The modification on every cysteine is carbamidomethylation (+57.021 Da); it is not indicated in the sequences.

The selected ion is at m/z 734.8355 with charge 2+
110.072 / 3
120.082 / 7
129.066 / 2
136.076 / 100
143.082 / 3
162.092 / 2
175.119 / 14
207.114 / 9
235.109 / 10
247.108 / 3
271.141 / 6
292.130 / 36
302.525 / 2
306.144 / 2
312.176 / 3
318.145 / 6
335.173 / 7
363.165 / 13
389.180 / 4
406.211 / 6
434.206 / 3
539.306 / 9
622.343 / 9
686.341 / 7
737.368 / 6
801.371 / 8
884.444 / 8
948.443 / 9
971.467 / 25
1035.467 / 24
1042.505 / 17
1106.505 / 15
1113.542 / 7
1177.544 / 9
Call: GAYAASFDM[+15.9949]GGLHR (prob. 0.99)
Mods: oxidation on M9 | Chemical formula: C63H93N19O20S | Calculated monoisotopic mass: 1467.6565 Da | Error: -0.0 ppm | Intensity explained: 94% | Bond coverage: 10 of 13
Fragment assignments:
110.07 immonium H
120.08 immonium F
129.07 b2
136.08 immonium Y
143.08 internal AA
175.12 y1
207.11 internal AY-CO
235.11 internal AY
292.13 b3
306.14 internal AYA
312.18 y2
335.17 a4
363.17 b4
406.21 a5
434.21 b5
539.31 y5
622.34 y6-CH4SO
686.34 y6
737.37 y7-CH4SO
801.37 y7
884.44 y8-CH4SO
948.44 y8
971.47 y9-CH4SO
1035.47 y9
1042.51 y10-CH4SO
1106.51 y10
1113.54 y11-CH4SO
1177.54 y11

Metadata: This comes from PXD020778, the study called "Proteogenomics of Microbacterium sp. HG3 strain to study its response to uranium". The biological source of the sample is Microbacterium sp. Recorded for this sample: strain: HG3. Protease: trypsin. Mass spectrometer used: Q Exactive HF.